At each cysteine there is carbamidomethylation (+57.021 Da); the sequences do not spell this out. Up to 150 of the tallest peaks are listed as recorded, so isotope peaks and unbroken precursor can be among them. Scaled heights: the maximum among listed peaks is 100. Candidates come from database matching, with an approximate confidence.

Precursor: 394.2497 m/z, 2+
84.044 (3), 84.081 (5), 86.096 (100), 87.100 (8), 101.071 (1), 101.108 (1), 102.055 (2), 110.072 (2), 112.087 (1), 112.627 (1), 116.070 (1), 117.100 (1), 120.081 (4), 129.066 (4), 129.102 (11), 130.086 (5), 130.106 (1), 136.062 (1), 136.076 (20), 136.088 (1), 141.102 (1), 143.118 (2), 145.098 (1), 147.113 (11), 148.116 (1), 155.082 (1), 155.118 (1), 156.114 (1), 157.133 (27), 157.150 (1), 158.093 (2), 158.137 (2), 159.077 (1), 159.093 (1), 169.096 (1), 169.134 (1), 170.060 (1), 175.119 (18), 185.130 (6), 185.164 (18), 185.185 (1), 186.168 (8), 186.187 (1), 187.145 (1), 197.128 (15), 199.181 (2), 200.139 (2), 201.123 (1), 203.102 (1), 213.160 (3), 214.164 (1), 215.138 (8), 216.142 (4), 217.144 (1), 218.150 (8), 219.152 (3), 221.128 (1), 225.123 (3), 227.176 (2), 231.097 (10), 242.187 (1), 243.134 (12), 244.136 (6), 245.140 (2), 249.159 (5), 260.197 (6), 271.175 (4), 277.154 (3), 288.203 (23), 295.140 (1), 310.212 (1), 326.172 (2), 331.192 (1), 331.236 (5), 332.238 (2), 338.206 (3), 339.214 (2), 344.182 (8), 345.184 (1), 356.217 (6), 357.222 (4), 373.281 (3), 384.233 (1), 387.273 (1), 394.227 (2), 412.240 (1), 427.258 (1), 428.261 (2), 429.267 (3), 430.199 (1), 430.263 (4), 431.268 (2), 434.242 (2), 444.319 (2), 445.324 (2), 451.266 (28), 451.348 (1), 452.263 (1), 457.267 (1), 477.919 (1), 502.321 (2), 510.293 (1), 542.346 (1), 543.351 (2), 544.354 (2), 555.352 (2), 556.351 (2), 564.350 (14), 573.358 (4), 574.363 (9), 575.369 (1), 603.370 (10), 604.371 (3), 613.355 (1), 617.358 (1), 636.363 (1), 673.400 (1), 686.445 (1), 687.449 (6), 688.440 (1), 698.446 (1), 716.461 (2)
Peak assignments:
m/z 147.113: y1
m/z 260.197: y2
m/z 373.281: y3
m/z 502.321: y4
m/z 603.370: y5
m/z 716.461: y6
m/z 185.130: b2
m/z 129.102: y1-H2O
m/z 130.086: y1-NH3
m/z 242.187: y2-H2O
m/z 698.446: y6-H2O
m/z 510.293: b5-H2O
m/z 157.133: a2
m/z 326.172: internal-LTE-H2O
m/z 338.206: internal-ELL-H2O
m/z 344.182: internal-LTE
m/z 356.217: internal-ELL
m/z 457.267: internal-LTEL
m/z 84.044: immonium E-H2O
m/z 84.081: immonium K-NH3
m/z 86.096: immonium L/I
m/z 101.108: immonium K
m/z 102.055: immonium E
m/z 87.100: immonium L/I isotope
m/z 130.106: y1-H2O isotope
m/z 148.116: y1 isotope
m/z 158.137: a2 isotope
m/z 345.184: internal-LTE isotope
m/z 604.371: y5 isotope
Possible identities:
  ALTELLK | 0.98
Precursor error: -0.3 ppm; Matched intensity: 41%; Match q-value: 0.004; Residues the ladder does not order: none

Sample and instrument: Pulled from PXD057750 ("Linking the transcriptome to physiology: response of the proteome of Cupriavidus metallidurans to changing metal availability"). Sample from Cupriavidus metallidurans CH34. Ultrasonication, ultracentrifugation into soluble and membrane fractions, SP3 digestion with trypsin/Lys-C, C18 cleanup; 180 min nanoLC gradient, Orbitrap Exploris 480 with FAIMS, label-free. Recorded for this sample: medium: Tris-buffered mineral salt medium with sodium gluconate. Digested with trypsin. Fragment spectra were generated by HCD and measured on Orbitrap Exploris 480.